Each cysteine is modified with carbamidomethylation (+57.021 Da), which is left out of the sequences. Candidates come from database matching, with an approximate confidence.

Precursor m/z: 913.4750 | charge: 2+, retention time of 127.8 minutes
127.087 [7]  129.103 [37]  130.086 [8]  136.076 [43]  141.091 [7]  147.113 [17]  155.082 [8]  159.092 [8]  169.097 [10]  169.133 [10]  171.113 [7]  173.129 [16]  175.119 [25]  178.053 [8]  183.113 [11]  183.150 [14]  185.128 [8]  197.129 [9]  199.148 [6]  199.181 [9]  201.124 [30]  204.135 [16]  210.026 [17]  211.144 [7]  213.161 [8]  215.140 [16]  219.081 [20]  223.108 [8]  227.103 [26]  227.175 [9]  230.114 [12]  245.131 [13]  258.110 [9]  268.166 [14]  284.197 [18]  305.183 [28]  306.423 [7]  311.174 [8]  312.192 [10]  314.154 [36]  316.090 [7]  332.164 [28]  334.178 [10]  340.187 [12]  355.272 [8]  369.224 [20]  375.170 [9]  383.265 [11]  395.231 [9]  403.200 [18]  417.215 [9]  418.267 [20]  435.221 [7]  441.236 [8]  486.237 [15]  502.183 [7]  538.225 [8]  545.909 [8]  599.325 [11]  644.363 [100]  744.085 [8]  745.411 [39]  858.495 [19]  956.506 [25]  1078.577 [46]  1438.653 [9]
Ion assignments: y1-H2O (129.10), y1-NH3 (130.09), Y immonium (136.08), y1 (147.11), a2 (173.13), b2-H2O (183.11), LA internal (185.13), IT-H2O internal (197.13), b2 (201.12), y2 (204.14), IT internal (215.14), SM internal (219.08), PE internal (227.10), ML internal (245.13), y3 (305.18), ITP internal (312.19), b3-H2O (314.15), b3 (332.16), GYI internal (334.18), PEI internal (340.19), SMLA internal (403.20), MLAT internal (417.22), y4 (418.27), ITPE internal (441.24), b6-H2O (599.33), y6 (644.36), y7 (745.41), y8 (858.50), y10 (1078.58)
Proposed peptide: ISMLATMGYITPEITGK
Confidence: confident, 98%
Mods: none; Monoisotopic mass: 1824.9365 Da; Mass error: -0.6 ppm; Backbone bonds with an ion: 10 of 16; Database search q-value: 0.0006

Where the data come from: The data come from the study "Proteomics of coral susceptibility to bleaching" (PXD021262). Experimental condition: organism: Montipora capitata; material: coral tissue and skeletal matrix. For digestion, trypsin was used. MS2 spectra: HCD, acquired on Q Exactive.